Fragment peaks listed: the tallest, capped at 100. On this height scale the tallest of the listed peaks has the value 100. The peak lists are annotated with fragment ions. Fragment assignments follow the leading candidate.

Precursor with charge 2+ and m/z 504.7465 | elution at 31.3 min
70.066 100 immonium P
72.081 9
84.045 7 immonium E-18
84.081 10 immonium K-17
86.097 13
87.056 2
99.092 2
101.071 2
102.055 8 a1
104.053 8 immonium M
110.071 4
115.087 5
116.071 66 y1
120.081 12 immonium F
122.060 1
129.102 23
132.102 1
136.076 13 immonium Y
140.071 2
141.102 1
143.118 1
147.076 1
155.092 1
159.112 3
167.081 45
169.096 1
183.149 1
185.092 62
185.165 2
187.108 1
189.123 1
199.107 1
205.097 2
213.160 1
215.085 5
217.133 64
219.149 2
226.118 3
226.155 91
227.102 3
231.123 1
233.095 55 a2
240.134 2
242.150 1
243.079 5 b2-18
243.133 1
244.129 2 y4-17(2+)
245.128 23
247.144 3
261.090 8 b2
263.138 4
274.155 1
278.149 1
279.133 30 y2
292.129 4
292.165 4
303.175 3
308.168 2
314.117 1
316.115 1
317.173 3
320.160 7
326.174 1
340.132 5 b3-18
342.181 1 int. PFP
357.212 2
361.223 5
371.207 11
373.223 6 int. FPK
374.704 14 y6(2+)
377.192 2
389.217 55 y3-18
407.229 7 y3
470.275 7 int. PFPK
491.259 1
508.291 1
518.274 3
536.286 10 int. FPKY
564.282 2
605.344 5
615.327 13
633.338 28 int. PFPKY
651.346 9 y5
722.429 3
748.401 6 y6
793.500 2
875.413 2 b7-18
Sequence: EMPFPKYP
Chance of being right: 95%
Modifications: none; Theoretical neutral mass: 1007.4786 Da; Mass error: -0.2 ppm; Share of listed intensity explained: 50%; Bond coverage: 5 of 7; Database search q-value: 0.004; Cleavage: one end was not made by the enzyme; Order not shown by the fragments: E1-M2, F4-P5

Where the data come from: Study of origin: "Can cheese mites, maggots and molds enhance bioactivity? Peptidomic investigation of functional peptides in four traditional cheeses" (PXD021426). The study's record names Bos taurus and Ovis aries. Sample conditions: material: cheese; extract: water extract, Folch upper phase, C18 SPE peptides. Peptides were produced with trypsin as the protease. MS instrument: Q Exactive.